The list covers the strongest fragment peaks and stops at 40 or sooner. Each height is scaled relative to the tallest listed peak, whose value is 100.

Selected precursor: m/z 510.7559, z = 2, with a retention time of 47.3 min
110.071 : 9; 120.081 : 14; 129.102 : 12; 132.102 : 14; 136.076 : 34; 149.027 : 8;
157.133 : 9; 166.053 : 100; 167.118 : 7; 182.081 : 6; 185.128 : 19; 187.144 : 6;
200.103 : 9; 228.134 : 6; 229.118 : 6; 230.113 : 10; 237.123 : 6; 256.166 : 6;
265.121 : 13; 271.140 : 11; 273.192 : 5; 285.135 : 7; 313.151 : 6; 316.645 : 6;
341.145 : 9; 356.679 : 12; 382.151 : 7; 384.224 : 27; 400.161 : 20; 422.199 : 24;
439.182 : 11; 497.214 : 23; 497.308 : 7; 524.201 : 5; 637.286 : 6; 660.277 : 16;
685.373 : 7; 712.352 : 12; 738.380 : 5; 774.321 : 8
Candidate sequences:
#1 IAAQIGDSVM[Oxidation], very high
PTMs: oxidation on M10; Molecular formula: C42H73N11O16S; Monoisotopic mass: 1019.4957 Da; Error: +1.5 ppm; Explained intensity: 41%; Bonds covered: 6 of 9; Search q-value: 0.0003; Species: Homo sapiens
Fragment annotation: y1 (166.053); b4 (384.224); b2 (185.128); y2 (265.121); internal AAQ (271.140); a2 (157.133); b5 (497.308); b2-H2O (167.118); b3 (256.166); y6 (637.286); y5 (524.201); b8-H2O (738.380)

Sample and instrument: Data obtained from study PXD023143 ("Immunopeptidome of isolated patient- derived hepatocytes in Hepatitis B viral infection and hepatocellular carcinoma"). Taxon: Homo sapiens. Recorded for this sample: extract: HLA-I bound peptides (immunoprecipitation). Proteolytic digestion was not part of the sample preparation. The spectra come from Orbitrap Fusion Lumos, and fragmentation was by HCD.